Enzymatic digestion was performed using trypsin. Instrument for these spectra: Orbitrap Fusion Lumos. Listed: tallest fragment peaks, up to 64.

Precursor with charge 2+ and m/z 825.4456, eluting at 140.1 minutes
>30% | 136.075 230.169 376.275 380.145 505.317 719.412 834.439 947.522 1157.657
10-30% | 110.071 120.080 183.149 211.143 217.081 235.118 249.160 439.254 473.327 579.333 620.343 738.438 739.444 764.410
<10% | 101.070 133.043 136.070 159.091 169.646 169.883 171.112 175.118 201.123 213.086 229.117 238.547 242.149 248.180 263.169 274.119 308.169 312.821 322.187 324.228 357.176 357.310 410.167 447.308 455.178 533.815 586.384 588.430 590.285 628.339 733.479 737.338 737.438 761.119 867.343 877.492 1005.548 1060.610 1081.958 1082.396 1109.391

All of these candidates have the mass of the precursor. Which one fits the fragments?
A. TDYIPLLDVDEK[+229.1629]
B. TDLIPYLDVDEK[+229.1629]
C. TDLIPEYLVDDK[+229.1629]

Pick A, TDYIPLLDVDEK[+229.1629]. The number of matched b and y ions is 12 for A, 7 for B and 2 for C.

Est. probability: 99%
Ion assignments: 1157.657 y(8), 136.075 immonium Y, 230.169 tag ion, 834.439 y(5), 380.145 b(3), 505.317 y(2), 947.522 y(6), 719.412 y(4), 376.275 y(1), 620.343 y(3), 217.081 b(2), 211.143 int. IP, 439.254 int. PLLD, 183.149 int. IP-CO, 579.333 y(8)++, 1060.610 y(7), 324.228 int. IPL, 201.123 int. LD-CO, 590.285 b(5), 229.117 int. LD